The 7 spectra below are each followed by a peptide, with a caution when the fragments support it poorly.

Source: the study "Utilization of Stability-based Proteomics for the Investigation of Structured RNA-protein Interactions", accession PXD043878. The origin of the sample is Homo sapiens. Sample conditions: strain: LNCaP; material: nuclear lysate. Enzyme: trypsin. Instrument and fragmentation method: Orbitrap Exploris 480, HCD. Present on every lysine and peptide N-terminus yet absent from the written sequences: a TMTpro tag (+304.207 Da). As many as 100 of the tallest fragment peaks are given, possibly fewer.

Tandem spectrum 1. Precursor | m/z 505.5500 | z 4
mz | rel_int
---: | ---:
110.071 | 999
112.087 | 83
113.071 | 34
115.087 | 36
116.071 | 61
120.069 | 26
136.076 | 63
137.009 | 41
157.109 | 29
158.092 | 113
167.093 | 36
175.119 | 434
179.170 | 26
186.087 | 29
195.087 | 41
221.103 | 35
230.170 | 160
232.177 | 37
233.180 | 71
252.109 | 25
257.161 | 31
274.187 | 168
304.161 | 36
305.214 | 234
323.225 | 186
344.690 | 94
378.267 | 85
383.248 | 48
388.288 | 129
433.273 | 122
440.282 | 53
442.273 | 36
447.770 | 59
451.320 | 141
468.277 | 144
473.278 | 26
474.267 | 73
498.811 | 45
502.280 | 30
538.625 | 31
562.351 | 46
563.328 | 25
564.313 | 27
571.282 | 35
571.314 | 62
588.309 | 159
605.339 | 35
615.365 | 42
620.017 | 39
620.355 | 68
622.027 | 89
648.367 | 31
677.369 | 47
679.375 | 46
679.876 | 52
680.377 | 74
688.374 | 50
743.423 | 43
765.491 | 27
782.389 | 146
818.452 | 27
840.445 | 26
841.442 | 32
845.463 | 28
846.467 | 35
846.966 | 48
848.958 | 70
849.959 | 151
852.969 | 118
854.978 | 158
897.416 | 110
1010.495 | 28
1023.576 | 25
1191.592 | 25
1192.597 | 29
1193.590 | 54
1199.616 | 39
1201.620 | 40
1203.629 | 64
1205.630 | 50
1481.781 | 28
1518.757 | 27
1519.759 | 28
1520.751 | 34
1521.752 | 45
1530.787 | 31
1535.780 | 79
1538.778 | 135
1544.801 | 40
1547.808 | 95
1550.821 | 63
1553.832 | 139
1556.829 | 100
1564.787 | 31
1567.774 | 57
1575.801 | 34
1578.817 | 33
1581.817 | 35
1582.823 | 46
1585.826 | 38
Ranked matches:
  QMKEEGTKR (90%)
Monoisotopic mass: 2018.1764 Da; Precursor mass error: -2.7 ppm
Ion assignments: {"imm R-NH3": 112.087, "y(1)-H2O": 157.109, "y(1)-NH3": 158.092, "y(1)": 175.119, "cleaved tag": 305.214, "y(4) 2+": 383.248, "b(1)": 433.273, "y(5) 2+": 447.770, "b(3) 2+": 498.811, "b(4) 2+": 563.328, "b(2)": 564.313, "y(4)": 765.491, "y(6)": 1023.576}

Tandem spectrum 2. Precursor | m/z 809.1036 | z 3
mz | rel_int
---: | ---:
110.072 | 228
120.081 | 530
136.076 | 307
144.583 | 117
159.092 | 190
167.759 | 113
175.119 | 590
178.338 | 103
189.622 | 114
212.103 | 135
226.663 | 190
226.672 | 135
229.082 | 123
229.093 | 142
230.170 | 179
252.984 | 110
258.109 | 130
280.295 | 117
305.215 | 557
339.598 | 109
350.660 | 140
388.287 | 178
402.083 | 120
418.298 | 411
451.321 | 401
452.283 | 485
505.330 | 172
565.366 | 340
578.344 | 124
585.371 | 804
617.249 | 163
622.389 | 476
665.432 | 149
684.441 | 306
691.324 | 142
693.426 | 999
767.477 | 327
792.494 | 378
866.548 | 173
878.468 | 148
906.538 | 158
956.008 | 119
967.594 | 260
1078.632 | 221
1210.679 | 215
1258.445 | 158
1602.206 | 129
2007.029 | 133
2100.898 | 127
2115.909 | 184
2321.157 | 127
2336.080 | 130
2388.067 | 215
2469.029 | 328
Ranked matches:
  FIGAVNNMDQTVM(ox)VPSLLR (60%)
  FIGAVNNM(ox)DQTVMVPSLLR (40%)
Ion assignments (best match): {"imm F": 120.081, "y(1)": 175.119, "cleaved tag": 305.215, "b(1)": 452.283, "b(2)": 565.366, "y(5)": 585.371, "b(3)": 622.389, "a(4)": 665.432, "y(6)": 684.441, "b(4)": 693.426, "y(7)-CH4SO": 767.477, "b(5)": 792.494, "y(8)-CH4SO": 866.548, "b(6)": 906.538, "y(9)-CH4SO": 967.594, "y(11)-CH4SO": 1210.679}

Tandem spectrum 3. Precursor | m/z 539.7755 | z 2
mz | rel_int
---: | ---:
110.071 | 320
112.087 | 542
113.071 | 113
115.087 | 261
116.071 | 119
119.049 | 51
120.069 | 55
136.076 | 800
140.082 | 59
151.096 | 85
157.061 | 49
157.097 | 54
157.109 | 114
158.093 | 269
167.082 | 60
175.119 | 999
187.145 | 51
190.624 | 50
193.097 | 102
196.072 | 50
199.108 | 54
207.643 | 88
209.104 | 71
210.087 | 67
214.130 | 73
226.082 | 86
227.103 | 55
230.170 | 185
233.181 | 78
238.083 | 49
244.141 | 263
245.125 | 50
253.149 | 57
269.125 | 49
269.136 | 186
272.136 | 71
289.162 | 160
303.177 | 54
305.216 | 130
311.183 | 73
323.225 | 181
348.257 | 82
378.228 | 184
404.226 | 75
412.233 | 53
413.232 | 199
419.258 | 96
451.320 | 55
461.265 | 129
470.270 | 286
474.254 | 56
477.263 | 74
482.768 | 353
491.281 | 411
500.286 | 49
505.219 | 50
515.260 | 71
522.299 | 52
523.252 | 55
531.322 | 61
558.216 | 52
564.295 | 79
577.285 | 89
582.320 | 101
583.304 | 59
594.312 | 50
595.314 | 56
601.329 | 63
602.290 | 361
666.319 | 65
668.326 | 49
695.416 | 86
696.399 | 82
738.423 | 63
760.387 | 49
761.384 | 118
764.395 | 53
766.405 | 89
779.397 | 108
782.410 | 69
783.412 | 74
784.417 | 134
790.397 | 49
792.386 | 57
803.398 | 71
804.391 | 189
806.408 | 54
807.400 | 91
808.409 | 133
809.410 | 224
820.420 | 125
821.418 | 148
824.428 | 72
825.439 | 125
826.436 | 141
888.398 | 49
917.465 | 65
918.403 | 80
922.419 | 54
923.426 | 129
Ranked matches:
  GDSPENR (80%)
Ion assignments: {"imm R-NH3": 112.087, "y(1)-H2O": 157.109, "y(1)-NH3": 158.093, "y(1)": 175.119, "y(2)-NH3": 272.136, "y(2)": 289.162, "cleaved tag": 305.216, "b(2)": 477.263, "y(4)": 515.260, "b(3)": 564.295, "y(5)": 602.290, "b(5)": 790.397}

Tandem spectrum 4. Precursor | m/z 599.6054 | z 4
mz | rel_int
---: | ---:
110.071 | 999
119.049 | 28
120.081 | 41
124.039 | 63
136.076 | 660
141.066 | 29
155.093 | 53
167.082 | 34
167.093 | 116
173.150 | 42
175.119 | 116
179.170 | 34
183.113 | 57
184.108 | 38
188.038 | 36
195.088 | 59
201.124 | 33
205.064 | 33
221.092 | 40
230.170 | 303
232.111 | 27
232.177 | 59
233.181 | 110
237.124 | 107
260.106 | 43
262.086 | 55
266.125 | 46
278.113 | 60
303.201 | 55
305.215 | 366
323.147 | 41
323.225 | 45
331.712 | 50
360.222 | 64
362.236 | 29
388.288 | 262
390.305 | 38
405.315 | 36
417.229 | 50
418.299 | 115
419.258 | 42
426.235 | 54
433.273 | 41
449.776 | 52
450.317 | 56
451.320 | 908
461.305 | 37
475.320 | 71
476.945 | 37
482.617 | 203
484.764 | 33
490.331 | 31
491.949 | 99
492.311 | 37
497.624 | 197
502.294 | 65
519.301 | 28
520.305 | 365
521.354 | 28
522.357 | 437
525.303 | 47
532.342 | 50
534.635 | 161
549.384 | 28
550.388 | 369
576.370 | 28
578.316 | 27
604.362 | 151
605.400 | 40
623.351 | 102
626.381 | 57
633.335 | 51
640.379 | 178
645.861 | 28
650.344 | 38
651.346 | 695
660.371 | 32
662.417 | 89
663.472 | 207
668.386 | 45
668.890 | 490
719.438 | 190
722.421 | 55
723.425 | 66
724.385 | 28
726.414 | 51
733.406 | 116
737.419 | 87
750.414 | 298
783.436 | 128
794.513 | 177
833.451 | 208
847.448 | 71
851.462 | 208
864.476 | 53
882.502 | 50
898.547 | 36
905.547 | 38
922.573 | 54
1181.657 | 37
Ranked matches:
  LGEENKGHQMLVK (99%)
Monoisotopic mass: 2394.3875 Da; Precursor mass error: +2.1 ppm
Ion assignments: {"imm H": 110.071, "cleaved tag": 305.215, "GHQ internal": 323.147, "a(1)": 390.305, "b(1)": 418.299, "y(1)": 451.320, "b(2)": 475.320, "b(8) 3+": 491.949, "b(9) 3+": 534.635, "y(2)": 550.388, "a(3)": 576.370, "b(10) 3+": 578.316, "b(3)": 604.362, "b(6) 2+": 640.379, "b(7)-NH3 2+": 660.371, "y(3)": 663.472, "b(7) 2+": 668.890, "b(4)": 733.406, "b(8) 2+": 737.419, "y(4)": 794.513, "b(5)": 847.448, "y(5)-NH3": 905.547, "y(5)": 922.573}

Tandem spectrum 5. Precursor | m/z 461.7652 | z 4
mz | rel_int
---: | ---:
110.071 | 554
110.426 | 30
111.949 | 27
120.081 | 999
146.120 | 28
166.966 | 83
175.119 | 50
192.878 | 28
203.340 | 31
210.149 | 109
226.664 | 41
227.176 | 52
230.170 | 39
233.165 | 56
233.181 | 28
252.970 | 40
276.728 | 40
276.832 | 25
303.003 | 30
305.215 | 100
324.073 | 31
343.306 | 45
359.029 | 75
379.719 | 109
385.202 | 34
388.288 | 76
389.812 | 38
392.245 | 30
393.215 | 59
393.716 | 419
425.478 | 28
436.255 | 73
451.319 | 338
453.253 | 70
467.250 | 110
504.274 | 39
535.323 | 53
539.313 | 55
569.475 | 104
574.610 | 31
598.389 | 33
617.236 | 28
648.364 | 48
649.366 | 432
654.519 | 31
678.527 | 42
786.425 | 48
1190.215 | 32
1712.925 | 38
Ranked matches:
  MVNHFIAEFK (99%)
Monoisotopic mass: 1843.0312 Da; Precursor mass error: +0.3 ppm
Ion assignments: {"imm H": 110.071, "imm F": 120.081, "cleaved tag": 305.215, "b(4)-NH3 2+": 385.202, "b(4) 2+": 393.716, "b(1)": 436.255, "y(1)": 451.319, "b(5) 2+": 467.250, "b(2)": 535.323, "y(2)": 598.389, "b(3)": 649.366, "b(4)": 786.425}

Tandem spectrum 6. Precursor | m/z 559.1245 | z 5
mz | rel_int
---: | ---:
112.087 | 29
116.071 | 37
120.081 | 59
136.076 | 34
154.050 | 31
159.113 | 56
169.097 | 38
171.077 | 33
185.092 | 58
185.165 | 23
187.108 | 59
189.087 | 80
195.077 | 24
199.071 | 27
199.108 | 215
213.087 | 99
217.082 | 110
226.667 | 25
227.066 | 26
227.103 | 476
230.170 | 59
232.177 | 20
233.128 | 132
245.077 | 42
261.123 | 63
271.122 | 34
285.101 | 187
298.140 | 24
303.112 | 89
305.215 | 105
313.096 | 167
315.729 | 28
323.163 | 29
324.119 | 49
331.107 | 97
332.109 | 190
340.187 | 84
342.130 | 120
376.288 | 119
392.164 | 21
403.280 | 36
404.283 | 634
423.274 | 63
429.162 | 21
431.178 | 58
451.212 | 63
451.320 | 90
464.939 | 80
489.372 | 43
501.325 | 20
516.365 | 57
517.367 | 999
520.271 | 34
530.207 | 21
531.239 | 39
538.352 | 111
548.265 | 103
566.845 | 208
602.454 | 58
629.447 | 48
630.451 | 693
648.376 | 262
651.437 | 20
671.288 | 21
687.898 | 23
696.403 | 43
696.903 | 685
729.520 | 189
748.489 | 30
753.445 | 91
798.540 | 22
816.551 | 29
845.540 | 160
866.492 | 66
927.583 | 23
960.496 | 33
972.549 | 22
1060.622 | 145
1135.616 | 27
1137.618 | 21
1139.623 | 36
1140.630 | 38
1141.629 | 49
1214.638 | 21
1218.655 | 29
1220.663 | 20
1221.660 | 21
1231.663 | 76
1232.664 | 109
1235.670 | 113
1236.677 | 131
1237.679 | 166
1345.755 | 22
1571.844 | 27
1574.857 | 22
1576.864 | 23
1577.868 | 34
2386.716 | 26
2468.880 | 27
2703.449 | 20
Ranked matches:
  VLIVSEDPELPYMRPPLSK (99%)
Monoisotopic mass: 2790.5851 Da; Precursor mass error: +0.4 ppm
Ion assignments: {"imm R-NH3": 112.087, "imm Y": 136.076, "VS-CO internal": 159.113, "VS-H2O internal": 169.097, "DP-CO internal": 185.092, "VS internal": 187.108, "SE-CO internal": 189.087, "SE-H2O internal": 199.071, "PE-CO internal": 199.108, "DP internal": 213.087, "SE internal": 217.082, "ED-H2O internal": 227.066, "PE internal": 227.103, "PY-CO internal": 233.128, "ED internal": 245.077, "PY internal": 261.123, "cleaved tag": 305.215, "EDP-H2O internal": 324.119, "SED internal": 332.109, "PEL internal": 340.187, "EDP internal": 342.130, "a(1)": 376.288, "PYM internal": 392.164, "b(1)": 404.283, "y(5) 2+": 423.274, "SEDP internal": 429.162, "VSED internal": 431.178, "YMR internal": 451.212, "y(1)": 451.320, "y(9) 3+": 464.939, "a(2)": 489.372, "y(6) 2+": 501.325, "b(2)": 517.367, "y(2)": 538.352, "PYMR internal": 548.265, "y(7) 2+": 566.845, "a(3)": 602.454, "b(3)": 630.451, "y(8) 2+": 648.376, "y(3)": 651.437, "y(9)-H2O 2+": 687.898, "y(9) 2+": 696.903, "b(4)": 729.520, "y(4)": 748.489, "y(10) 2+": 753.445, "b(5)-H2O": 798.540, "b(5)": 816.551, "y(5)": 845.540, "y(12) 2+": 866.492, "b(6)-H2O": 927.583, "b(7)": 1060.622}

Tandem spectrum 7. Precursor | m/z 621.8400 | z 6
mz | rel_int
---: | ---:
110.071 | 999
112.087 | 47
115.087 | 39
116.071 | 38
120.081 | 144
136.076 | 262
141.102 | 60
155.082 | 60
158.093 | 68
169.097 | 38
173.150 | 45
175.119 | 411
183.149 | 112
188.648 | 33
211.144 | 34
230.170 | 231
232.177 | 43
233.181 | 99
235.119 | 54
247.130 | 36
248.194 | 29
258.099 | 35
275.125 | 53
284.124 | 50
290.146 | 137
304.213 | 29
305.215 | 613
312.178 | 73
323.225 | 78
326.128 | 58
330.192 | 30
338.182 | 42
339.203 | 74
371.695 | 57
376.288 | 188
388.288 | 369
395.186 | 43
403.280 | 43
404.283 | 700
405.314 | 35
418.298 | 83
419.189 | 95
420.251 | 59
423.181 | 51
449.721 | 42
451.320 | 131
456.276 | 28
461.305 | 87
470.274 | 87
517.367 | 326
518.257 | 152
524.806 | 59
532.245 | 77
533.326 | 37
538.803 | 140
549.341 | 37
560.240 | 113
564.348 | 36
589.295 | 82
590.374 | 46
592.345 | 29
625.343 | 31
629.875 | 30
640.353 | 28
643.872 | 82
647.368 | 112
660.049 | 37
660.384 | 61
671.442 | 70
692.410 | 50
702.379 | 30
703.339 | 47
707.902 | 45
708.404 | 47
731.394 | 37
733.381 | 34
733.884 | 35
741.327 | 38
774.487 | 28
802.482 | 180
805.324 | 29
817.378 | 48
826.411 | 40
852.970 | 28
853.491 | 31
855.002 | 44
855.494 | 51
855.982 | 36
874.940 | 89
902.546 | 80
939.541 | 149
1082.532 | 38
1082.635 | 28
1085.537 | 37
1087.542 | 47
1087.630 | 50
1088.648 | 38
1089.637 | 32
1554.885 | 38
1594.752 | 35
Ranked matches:
  VLPGMHHPIQMKPADSEKNNAVEDR (99%)
Monoisotopic mass: 3724.9963 Da; Precursor mass error: +0.0 ppm
Ion assignments: {"imm H": 110.071, "imm R-NH3": 112.087, "PA-CO internal": 141.102, "PG internal": 155.082, "y(1)-NH3": 158.093, "PA internal": 169.097, "y(1)": 175.119, "LP-CO internal": 183.149, "LP internal": 211.144, "HP internal": 235.119, "HH-CO internal": 247.130, "HH internal": 275.125, "PAD internal": 284.124, "y(2)": 290.146, "cleaved tag": 305.215, "GMH internal": 326.128, "PIQ internal": 339.203, "a(1)": 376.288, "b(1)": 404.283, "y(3)": 419.189, "PGMH internal": 423.181, "b(6) 2+": 470.274, "b(2)": 517.367, "y(4)": 518.257, "b(7) 2+": 538.803, "PGMHH internal": 560.240, "MK internal": 564.348, "y(5)": 589.295, "y(8) 2+": 625.343, "b(9) 2+": 643.872, "b(12) 3+": 660.049, "b(12) 3+ isotope": 660.384, "b(4)": 671.442, "QMK internal": 692.410, "y(6)": 703.339, "b(10) 2+": 707.902, "b(10) 2+ isotope": 708.404, "y(10) 2+": 733.381, "y(10) 2+ isotope": 733.884, "a(5)": 774.487, "b(5)": 802.482, "y(7)": 817.378, "y(12) 2+": 826.411, "y(13) 2+": 874.940, "PIQMK internal": 902.546, "b(6)": 939.541}